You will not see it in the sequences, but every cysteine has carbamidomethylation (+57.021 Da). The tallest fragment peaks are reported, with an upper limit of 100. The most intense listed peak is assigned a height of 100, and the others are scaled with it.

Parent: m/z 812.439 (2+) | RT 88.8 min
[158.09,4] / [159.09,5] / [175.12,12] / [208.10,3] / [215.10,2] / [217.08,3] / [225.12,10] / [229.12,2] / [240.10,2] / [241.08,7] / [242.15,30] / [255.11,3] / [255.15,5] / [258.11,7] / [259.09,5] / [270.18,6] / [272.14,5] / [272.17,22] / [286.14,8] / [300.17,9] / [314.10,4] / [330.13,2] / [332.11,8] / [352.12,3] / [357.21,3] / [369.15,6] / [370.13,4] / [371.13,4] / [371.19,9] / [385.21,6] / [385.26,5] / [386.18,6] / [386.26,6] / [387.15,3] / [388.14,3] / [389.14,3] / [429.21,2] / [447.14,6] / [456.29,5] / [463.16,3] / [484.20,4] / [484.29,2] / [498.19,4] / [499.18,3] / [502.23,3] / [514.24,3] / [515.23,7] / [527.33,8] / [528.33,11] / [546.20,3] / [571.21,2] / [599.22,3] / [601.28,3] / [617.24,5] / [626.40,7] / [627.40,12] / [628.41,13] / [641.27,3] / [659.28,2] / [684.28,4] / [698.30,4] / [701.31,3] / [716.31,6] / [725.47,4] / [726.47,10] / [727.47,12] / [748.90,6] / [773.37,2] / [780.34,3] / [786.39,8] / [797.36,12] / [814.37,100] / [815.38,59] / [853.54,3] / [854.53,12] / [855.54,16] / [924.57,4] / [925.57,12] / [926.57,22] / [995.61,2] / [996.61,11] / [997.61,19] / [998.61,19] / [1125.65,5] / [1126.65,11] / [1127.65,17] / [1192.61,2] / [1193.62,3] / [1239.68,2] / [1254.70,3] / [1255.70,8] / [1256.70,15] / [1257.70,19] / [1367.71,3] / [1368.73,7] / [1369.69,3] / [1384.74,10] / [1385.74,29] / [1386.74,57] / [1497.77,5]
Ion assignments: 175.12 y(1) +R, 272.17 y(2) +P, 385.26 y(3) +L, 456.29 y(4) +A, 527.33 y(5) +A, 626.40 y(6) +V, 725.47 y(7) +V, 853.54 y(8) +Q, 924.57 y(9) +A, 995.61 y(10) +A, 242.15 b(2) +IQ, 371.19 b(3) +E, 158.09 y(1)-NH3, 255.15 y(2)-NH3, 225.12 b(2)-NH3
Proposed sequence: IQEEEAAQVVAALPR (probable, 90%)
PTMs: none | Monoisotopic mass: 1622.8628 Da | Explained intensity: 15% | Bonds covered: 12 of 14 | Protein match: Vitellogenin (A0A8R2M827) | Order taken from the database: I1-Q2

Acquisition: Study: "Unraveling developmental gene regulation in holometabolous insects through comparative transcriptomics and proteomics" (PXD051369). Species: Bombyx mori. The sample: material: whole animal; time: egg, freshly laid (white); stage: egg. The digesting enzyme was trypsin. Acquired on Orbitrap Exploris 480 with HCD.